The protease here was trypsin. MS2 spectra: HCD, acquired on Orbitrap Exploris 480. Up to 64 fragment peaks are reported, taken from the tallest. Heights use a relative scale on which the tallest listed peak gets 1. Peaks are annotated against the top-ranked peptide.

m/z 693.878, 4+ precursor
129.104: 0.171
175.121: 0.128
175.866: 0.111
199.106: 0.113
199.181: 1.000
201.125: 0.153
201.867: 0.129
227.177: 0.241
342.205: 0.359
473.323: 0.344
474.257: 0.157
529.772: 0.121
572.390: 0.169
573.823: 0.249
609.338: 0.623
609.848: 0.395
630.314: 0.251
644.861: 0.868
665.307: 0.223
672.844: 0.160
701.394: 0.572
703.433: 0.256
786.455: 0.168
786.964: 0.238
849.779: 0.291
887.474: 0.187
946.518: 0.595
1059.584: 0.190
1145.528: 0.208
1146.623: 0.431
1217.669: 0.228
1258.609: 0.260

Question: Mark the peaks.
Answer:
- 175.121: y1 +R
- 473.323: y4 +GKL
- 572.390: y5 +V
- 703.433: y6 +M
- 946.518: y8 +NE
- 1146.623: y10 +SL
- 573.823: y10(2+)
- 1217.669: y11 +A
- 609.338: y11(2+)
- 644.861: y12(2+) +A
- 701.394: y13(2+) +L
- 786.455: y15(2+) +GI
- 227.177: b2 +LL
- 342.205: b3 +D
- 1258.609: b11
- 199.181: a2
- 201.125: SL internal
- 786.964: y15(2+)+i

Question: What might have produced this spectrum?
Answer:
1. LLDIDQKDEMGILAASLNEMVGKLR [confident]